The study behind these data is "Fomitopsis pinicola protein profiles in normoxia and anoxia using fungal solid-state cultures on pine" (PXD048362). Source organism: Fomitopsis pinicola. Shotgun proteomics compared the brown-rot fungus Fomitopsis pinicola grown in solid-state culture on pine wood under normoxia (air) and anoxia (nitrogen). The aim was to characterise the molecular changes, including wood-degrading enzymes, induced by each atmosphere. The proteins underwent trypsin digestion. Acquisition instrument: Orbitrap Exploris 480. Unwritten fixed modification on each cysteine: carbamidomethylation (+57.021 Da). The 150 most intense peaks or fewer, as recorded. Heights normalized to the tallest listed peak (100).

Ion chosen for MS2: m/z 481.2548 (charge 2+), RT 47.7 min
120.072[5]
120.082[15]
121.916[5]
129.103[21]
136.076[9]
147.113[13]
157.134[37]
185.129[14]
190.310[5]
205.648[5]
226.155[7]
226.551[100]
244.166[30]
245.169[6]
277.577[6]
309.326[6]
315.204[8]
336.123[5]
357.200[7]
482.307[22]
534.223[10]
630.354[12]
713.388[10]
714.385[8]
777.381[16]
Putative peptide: ALM(ox)DSLAPK
Assignment confidence: almost certain
Molecular formula: C41H72N10O14S
Theoretical neutral mass: 960.4950 Da
Explained intensity: 50%
Backbone bonds with an ion: 6 of 8
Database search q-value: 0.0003
Annotated peaks:
129.103	y1-18
147.113	y1
157.134	a2
185.129	b2
226.155	y2-18
244.166	y2
245.169	y2 isotope
315.204	y3
534.223	b5
630.354	y6
713.388	y7-64
714.385	y7-64 isotope
777.381	y7